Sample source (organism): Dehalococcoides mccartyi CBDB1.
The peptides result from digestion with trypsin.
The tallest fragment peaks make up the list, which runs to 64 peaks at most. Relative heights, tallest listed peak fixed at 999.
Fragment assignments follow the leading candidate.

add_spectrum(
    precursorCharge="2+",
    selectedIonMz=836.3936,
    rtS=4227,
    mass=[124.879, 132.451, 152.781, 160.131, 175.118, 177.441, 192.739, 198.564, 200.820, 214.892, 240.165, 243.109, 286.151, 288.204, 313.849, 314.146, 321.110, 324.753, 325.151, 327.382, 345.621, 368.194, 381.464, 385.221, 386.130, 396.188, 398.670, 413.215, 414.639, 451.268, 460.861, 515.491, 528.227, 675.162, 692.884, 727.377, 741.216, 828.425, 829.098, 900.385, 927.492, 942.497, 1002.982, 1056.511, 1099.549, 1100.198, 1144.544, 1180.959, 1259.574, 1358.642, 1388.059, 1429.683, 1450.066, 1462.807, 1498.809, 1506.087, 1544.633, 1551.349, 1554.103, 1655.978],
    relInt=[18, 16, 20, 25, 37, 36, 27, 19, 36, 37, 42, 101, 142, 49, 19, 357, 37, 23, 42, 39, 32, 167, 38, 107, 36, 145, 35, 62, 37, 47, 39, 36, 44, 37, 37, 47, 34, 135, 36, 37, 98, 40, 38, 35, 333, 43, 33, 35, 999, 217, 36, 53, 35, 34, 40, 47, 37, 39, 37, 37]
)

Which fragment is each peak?
175.12 (y1), 243.11 (b3), 286.15 (a4), 288.20 (y2), 314.15 (b4), 385.22 (a5), 396.19 (b5-NH3), 413.22 (b5), 451.27 (y3), 727.38 (y5), 828.43 (y6), 927.49 (y7), 1099.55 (y9), 1259.57 (y10), 1358.64 (y11), 1429.68 (y12)

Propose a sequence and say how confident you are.
  AGNAVC(+57.02)GDVTEFYIR (firm)